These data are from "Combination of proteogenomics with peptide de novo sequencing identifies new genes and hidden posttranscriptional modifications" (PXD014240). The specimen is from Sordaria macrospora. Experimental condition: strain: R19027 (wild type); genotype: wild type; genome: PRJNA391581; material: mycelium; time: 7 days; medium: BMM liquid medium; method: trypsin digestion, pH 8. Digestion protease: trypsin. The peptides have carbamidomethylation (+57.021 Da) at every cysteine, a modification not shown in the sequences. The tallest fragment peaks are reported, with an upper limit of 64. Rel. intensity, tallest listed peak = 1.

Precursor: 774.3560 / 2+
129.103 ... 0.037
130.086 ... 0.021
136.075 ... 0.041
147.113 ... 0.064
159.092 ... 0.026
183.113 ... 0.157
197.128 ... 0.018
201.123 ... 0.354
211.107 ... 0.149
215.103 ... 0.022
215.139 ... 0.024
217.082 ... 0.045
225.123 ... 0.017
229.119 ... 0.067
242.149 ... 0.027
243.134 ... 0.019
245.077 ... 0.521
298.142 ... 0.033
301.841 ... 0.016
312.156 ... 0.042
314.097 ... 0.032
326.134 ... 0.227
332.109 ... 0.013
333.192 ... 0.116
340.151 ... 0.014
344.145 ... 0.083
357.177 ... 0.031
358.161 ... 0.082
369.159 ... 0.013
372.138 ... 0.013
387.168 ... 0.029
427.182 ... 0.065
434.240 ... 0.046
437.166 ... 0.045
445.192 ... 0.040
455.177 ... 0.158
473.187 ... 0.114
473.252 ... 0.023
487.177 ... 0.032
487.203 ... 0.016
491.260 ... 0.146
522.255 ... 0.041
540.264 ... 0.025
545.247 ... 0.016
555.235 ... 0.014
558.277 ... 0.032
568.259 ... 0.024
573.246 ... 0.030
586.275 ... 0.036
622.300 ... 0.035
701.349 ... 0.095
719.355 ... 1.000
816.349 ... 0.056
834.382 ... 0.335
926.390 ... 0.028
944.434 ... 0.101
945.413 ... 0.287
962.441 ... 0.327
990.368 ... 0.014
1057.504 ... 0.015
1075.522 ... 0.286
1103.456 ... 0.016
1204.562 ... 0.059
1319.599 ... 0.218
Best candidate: EVDEIQDPMGTWK (prob. 99%)
Monoisotopic mass: 1546.6974 Da; Error: +0.1 ppm; Explained intensity: 88%; Bond coverage: 11 of 12; From protein: 5-oxoprolinase (SMACR_03136, A0A8S8ZXX1); Position in protein: 1338-1350
Fragment matches: y1 = 147.11 | y2 = 333.19 | y3 = 434.24 | y4 = 491.26 | y5 = 622.30 | y6 = 719.36 | y7 = 834.38 | y8 = 962.44 | y9 = 1075.52 | y10 = 1204.56 | y11 = 1319.60 | b2 = 229.12 | b3 = 344.15 | b4 = 473.19 | b5 = 586.28 | y1-H2O = 129.10 | y1-NH3 = 130.09 | y4-H2O = 473.25 | y6-H2O = 701.35 | y8-H2O = 944.43 | y8-NH3 = 945.41 | y9-H2O = 1057.50 | b2-H2O = 211.11 | b3-H2O = 326.13 | b4-H2O = 455.18 | b5-H2O = 568.26 | a2 = 201.12 | a4 = 445.19 | a5 = 558.28 | VD internal = 215.10 | EI-CO internal = 215.14 | DE-CO internal = 217.08 | EI-H2O internal = 225.12 | IQ internal = 242.15 | EI internal = 243.13 | DE internal = 245.08 | DEI-H2O internal = 340.15 | IQD internal = 357.18 | DEI internal = 358.16 | PMGT internal = 387.17 | PMGTW internal = 573.25 | imm(W) = 159.09